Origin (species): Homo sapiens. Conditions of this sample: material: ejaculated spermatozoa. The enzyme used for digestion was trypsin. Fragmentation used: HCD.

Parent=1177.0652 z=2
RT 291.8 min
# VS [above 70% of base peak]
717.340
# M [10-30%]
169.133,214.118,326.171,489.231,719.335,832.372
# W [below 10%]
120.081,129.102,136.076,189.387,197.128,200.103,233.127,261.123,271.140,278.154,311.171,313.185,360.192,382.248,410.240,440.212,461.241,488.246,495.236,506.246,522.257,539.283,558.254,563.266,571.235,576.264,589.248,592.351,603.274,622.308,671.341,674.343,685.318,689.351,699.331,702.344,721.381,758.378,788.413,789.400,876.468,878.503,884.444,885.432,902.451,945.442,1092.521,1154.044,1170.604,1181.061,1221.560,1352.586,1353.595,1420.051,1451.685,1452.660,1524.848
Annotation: imm. F = 120.081; y1-H2O = 129.102; imm. Y = 136.076; internal PV-CO = 169.133; internal PV = 197.128; b2 = 214.118; y2-NH3 = 261.123; y2 = 278.154; b3 = 311.171; internal PVE = 326.171; b4 = 410.240; internal NPVE = 440.212; internal PVEY = 489.231; y4 = 506.246; b5-NH3 = 522.257; b5 = 539.283; y5 = 563.266; internal PGGPMM = 571.235; internal PVEYS = 576.264; b6-NH3 = 685.318; internal PVEYSI = 689.351; b6 = 702.344; y7 = 717.340; y8 = 832.372; b8-H2O = 884.444; b8-NH3 = 885.432; b8 = 902.451; y9 = 945.442; y10 = 1092.521; y11 = 1221.560; y12 = 1352.586; y12 M+1 = 1353.595; y13 = 1451.685
Top hit: VNPVEYSIVMEFLDPGGPMMK, probability 99%
Mods: none | Backbone bonds with an ion: 15 of 20 | Source protein: Sphingomyelin phosphodiesterase 4 (SMPD4, Q9NXE4) | Neutral mass: 2352.116 Da | Residues the ladder does not order: V1-N2, S7-I8, P15-G16, P18-M19, M20-K21